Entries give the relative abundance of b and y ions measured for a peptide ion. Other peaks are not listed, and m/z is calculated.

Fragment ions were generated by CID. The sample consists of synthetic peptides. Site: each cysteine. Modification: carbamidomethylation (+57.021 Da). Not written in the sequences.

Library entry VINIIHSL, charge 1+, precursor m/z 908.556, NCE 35
327.203 9 b3
356.193 36 y3
440.287 31 b4
469.277 12 y4
553.371 20 b5
582.361 6 y5
690.430 99 b6
696.404 13 y6
777.462 100 b7
809.488 2 y7

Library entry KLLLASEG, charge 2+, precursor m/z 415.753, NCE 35
205.082 9 y2
242.186 6 b2
270.199 2 b5²⁺
292.114 61 y3
313.715 2 b6²⁺
355.270 33 b3
363.151 38 y4
378.237 33 b7²⁺
468.354 52 b4
476.235 27 y5
539.392 100 b5
589.319 10 y6
626.424 21 b6
702.403 1 y7
755.466 27 b7

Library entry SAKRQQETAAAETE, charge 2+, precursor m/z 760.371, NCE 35
249.108 5 y2
378.151 2 y3
414.720 2 b7²⁺
443.272 5 b4
449.188 4 y4
500.762 8 b9²⁺
520.225 4 y5
536.281 23 b10²⁺
571.331 18 b5
591.262 5 y6
636.321 100 b12²⁺
681.336 5 y12²⁺
686.844 43 b13²⁺
692.310 6 y7
699.390 11 b6
716.855 1 y13²⁺
828.432 19 b7
929.480 7 b8
949.411 1 y9
1000.517 38 b9
1071.554 36 b10
1077.469 3 y10
1142.591 24 b11
1233.571 5 y11
1271.634 12 b12

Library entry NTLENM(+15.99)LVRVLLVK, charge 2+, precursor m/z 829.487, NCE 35
246.181 11 y2
359.265 22 y3
472.349 22 y4
544.282 100 b9²⁺
571.418 33 y5
593.816 56 b10²⁺
600.878 67 y10²⁺
650.358 78 b11²⁺
706.900 56 b12²⁺
719.303 11 b6
721.942 22 y12²⁺
727.519 44 y6
756.434 44 b13²⁺
772.466 11 y13²⁺
939.671 11 y8
1087.556 22 b9
1186.625 22 b10
1200.750 22 y10
1299.709 56 b11
1412.793 56 b12
1511.861 44 b13

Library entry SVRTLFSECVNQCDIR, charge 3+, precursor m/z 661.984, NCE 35
282.134 1 y4²⁺
288.203 26 y2
343.209 3 b3
346.163 4 y5²⁺
396.224 2 b7²⁺
403.230 36 y3
444.257 5 b4
452.719 9 y7²⁺
460.745 4 b8²⁺
532.734 23 y8²⁺
540.761 32 b9²⁺
557.341 8 b5
563.261 41 y4
590.295 50 b10²⁺
597.255 16 y9²⁺
640.772 25 y10²⁺
647.316 28 b11²⁺
691.319 31 y5
704.409 24 b6
711.346 33 b12²⁺
714.306 8 y11²⁺
770.848 2 y12²⁺
791.441 23 b7
805.362 100 y6
821.372 5 y13²⁺
848.875 37 b14²⁺
899.422 4 y14²⁺
904.431 24 y7
905.417 38 b15²⁺
920.484 18 b8
948.956 1 y15²⁺
1064.461 9 y8
1080.514 14 b9
1179.583 17 b10
1193.504 2 y9
1280.536 1 y10
1293.626 2 b11

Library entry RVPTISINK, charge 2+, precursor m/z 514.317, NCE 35
147.113 3 y1
256.177 9 b2
261.156 39 y2
327.700 4 b6²⁺
374.240 9 y3
386.732 1 y7²⁺
436.266 4 y8²⁺
441.264 1 b8²⁺
454.277 10 b4
461.272 22 y4
567.361 36 b5
574.356 3 y5
654.393 43 b6
675.404 1 y6
767.477 100 b7
772.456 14 y7
871.525 6 y8
881.520 50 b8

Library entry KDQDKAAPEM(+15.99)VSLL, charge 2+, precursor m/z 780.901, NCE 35
244.129 3 b2
245.186 1 y2
332.218 1 y3
372.188 2 b3
427.722 2 b8²⁺
431.286 2 y4
487.215 15 b4
492.243 1 b9²⁺
537.797 2 y10²⁺
565.761 5 b10²⁺
578.322 4 y5
595.310 3 y11²⁺
615.310 44 b5
658.811 27 b12²⁺
659.340 15 y12²⁺
686.347 19 b6
707.364 21 y6
715.353 93 b13²⁺
757.384 100 b7
804.417 55 y7
854.437 2 b8
875.454 16 y8
946.491 6 y9
983.479 10 b9
1074.586 16 y10
1130.515 6 b10
1189.613 2 y11
1229.583 5 b11
1316.615 1 b12
1317.672 4 y12
1432.699 6 y13

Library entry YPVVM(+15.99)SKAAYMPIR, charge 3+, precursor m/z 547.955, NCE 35
175.119 4 y1
258.652 3 y4²⁺
261.123 9 b2
288.203 3 y2
340.183 4 y5²⁺
360.192 7 b3
375.702 3 y6²⁺
385.256 19 y3
411.215 3 b7²⁺
446.733 11 b8²⁺
459.260 23 b4
475.268 7 y8²⁺
482.252 14 b9²⁺
516.296 20 y4
518.784 16 y9²⁺
563.784 6 b10²⁺
592.302 29 y10²⁺
606.296 7 b5
629.304 11 b11²⁺
641.836 66 y11²⁺
677.830 6 b12²⁺
679.360 24 y5
691.370 100 y12²⁺
693.328 6 b6
734.372 7 b13²⁺
739.897 76 y13²⁺
750.397 10 y6
821.423 13 b7
892.460 4 b8
949.529 1 y8
963.497 3 b9

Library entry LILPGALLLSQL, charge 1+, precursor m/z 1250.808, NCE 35
565.371 19 b6
678.455 30 b7
686.445 2 y6
791.539 60 b8
814.503 1 y8
904.623 60 b9
911.556 68 y9
991.655 28 b10
1024.640 57 y10
1119.714 100 b11
1137.724 10 y11

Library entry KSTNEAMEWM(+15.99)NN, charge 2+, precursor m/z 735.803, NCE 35
247.104 11 y2
394.139 39 y3
431.225 7 b4
539.237 7 b9²⁺
560.267 21 b5
580.218 57 y4
612.755 39 b10²⁺
631.305 36 b6
669.776 79 b11²⁺
709.261 54 y5
762.345 93 b7
840.302 29 y6
891.388 100 b8
911.339 21 y7
1040.381 7 y8
1077.467 96 b9
1154.424 4 y9
1224.502 36 b10

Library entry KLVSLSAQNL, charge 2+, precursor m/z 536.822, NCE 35
242.186 13 b2
246.145 35 y2
271.189 1 b5²⁺
314.705 3 b6²⁺
341.255 68 b3
374.203 24 y3
414.253 15 b8²⁺
428.287 25 b4
445.241 26 y4
471.274 79 b9²⁺
541.371 36 b5
628.403 44 b6
645.357 17 y6
699.440 31 b7
732.389 79 y7
827.499 100 b8
831.457 15 y8
941.541 23 b9
944.541 2 y9

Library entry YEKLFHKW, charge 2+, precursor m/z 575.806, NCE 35
205.097 8 y1
267.650 1 b4²⁺
293.113 14 b2
333.192 20 y2
365.705 1 y5²⁺
409.713 2 b6²⁺
421.208 10 b3
429.753 28 y6²⁺
470.251 15 y3
473.761 100 b7²⁺
494.274 8 y7²⁺
534.292 16 b4
617.319 16 y4
681.361 10 b5
730.404 18 y5
818.420 32 b6
858.498 23 y6
946.515 19 b7

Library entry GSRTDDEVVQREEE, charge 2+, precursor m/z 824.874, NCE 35
402.210 2 b4
406.146 2 y3
444.725 2 y7²⁺
480.225 2 b9²⁺
517.237 34 b5
544.254 2 b10²⁺
562.247 34 y4
622.305 20 b11²⁺
624.273 3 y10²⁺
632.263 60 b6
674.797 1 y11²⁺
686.826 28 b12²⁺
690.305 45 y5
751.348 100 b13²⁺
752.847 7 y12²⁺
761.306 25 b7
789.374 65 y6
796.363 9 y13²⁺
860.374 19 b8
888.442 43 y7
959.443 33 b9
1017.485 100 y8
1087.501 19 b10
1132.512 76 y9
1243.603 5 b11
1247.539 12 y10
1372.645 2 b12